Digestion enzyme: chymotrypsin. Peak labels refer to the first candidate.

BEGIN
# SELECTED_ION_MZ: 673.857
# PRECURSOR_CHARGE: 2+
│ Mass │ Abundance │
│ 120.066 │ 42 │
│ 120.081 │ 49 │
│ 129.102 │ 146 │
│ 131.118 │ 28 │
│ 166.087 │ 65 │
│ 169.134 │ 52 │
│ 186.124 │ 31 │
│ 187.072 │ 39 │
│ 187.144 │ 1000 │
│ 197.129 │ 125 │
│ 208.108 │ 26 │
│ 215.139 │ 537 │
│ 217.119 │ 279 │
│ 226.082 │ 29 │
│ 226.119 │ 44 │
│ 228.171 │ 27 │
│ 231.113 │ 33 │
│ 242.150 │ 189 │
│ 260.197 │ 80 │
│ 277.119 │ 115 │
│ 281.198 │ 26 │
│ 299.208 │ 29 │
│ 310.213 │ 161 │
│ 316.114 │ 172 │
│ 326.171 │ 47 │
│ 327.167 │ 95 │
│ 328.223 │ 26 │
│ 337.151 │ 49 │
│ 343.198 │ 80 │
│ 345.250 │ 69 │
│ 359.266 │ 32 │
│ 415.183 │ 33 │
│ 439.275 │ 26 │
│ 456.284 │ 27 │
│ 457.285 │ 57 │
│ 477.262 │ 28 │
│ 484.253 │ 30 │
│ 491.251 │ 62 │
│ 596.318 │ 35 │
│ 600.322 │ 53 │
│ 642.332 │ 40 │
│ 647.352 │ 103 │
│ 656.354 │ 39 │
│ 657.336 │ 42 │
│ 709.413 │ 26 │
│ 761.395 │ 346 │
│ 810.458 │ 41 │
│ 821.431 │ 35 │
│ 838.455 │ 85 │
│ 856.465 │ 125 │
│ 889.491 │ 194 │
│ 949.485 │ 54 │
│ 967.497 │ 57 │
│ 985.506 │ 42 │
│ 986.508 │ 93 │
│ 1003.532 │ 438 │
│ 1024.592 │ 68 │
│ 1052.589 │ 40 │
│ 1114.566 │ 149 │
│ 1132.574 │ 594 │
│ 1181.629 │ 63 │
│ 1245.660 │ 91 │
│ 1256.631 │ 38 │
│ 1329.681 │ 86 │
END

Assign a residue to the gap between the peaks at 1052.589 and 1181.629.
The interval measures 129.040 and matches glutamate (E), residue mass 129.043.

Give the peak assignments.
166.087: y1, 491.251: y4, 647.352: y5, 761.395: y6, 889.491: y7, 1003.532: y8, 1132.574: y9, 1245.660: y10, 215.139: b2, 856.465: b7, 477.262: b8++, 1052.589: b9, 1181.629: b10, 277.119: y2-H2O, 986.508: y8-NH3, 1114.566: y9-H2O, 197.129: b2-H2O, 326.171: b3-H2O, 838.455: b7-H2O, 187.144: a2, 1024.592: a9, 120.081: imm. F

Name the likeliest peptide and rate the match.
* TLENKNRPVEF | 99%

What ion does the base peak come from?
At m/z 187.144 the ion is a2, which denotes the first 2 residues (TL), charge 1+, minus CO.

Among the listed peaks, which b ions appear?
b2, b7, b8, b9 and b10.

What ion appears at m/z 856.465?
The signal at m/z 856.465 corresponds to b7, namely the first 7 residues (TLENKNR), charge 1+.